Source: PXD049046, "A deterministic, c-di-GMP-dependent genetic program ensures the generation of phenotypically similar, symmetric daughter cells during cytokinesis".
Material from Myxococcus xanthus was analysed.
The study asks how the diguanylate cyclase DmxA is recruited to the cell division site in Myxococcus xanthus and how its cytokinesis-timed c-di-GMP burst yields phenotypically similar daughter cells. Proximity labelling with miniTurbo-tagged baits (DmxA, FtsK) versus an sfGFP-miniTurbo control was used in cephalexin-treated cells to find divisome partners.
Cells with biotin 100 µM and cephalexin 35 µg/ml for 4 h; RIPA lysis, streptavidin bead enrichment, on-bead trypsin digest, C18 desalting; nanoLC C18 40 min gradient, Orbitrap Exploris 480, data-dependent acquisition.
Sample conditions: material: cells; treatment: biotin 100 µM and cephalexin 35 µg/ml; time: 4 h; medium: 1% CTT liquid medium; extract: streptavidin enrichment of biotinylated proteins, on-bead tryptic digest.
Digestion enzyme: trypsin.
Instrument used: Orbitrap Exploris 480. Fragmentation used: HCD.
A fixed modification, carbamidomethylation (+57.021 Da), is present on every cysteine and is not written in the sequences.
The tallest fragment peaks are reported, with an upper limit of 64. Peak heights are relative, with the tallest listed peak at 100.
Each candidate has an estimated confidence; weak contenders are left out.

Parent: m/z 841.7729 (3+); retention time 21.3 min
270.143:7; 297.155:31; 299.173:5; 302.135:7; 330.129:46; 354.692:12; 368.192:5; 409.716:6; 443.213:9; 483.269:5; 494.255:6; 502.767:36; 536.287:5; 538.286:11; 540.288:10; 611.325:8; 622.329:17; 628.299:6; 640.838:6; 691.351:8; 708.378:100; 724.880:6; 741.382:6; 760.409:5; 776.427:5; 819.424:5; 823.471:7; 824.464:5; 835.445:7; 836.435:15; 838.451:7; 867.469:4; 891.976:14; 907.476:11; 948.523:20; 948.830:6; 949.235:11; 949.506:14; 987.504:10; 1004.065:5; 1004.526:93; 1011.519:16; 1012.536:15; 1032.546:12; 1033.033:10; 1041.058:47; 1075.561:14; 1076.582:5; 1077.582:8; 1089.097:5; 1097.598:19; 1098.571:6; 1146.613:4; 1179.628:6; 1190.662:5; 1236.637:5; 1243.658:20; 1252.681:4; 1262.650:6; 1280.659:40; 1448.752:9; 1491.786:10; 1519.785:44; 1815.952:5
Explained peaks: y(4) = 483.269; y(5) +G = 540.288; y(6) +A = 611.325; y(7) +P = 708.378; y(7)^2+ = 354.692; y(8) +Q = 836.435; y(9) +A = 907.476; y(10) +P = 1004.526; y(10)^2+ = 502.767; y(11) +A = 1075.561; y(11)^2+ = 538.286; y(12) +A = 1146.613; y(13) +P = 1243.658; y(13)^2+ = 622.329; y(18)^2+ = 891.976; y(19)^2+ +L = 948.523; y(20)^2+ +Q = 1012.536; y(21)^2+ +G = 1041.058; y(22)^2+ +L = 1097.598; b(3) +DDV = 330.129; b(4) +L = 443.213; b(6) +GQ = 628.299; b(7) +L = 741.382; b(9) +NR = 1011.519; b(11) +PA = 1179.628; b(12) +T = 1280.659; b(12)^2+ = 640.838; b(14) +PA = 1448.752; b(14)^2+ = 724.880; b(15) +A = 1519.785; b(15)^2+ = 760.409; b(18) +PAQ = 1815.952; y(7)-NH3 = 691.351; y(8)-NH3 = 819.424; y(10)-NH3 = 987.504; y(10)-NH3^2+ = 494.255; y(21)-NH3^2+ = 1032.546; y(22)-NH3^2+ = 1089.097; b(12)-H2O = 1262.650; b(17)-H2O^2+ = 835.445; a(3) = 302.135; a(15) = 1491.786; internal PAT = 270.143; internal PAQ = 297.155; internal LGQ = 299.173; internal APAQ = 368.192; internal PAAPAQ = 536.287
Possible peptides:
  DDVLGQLNRPATPAAPAQPAGPRPN	0.99
PTMs: none; Theoretical neutral mass: 2522.2990 Da; Mass error: -0.8 ppm; Intensity explained: 88%; Bonds covered: 17 of 24; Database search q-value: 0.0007; Protein's organism: Myxococcus xanthus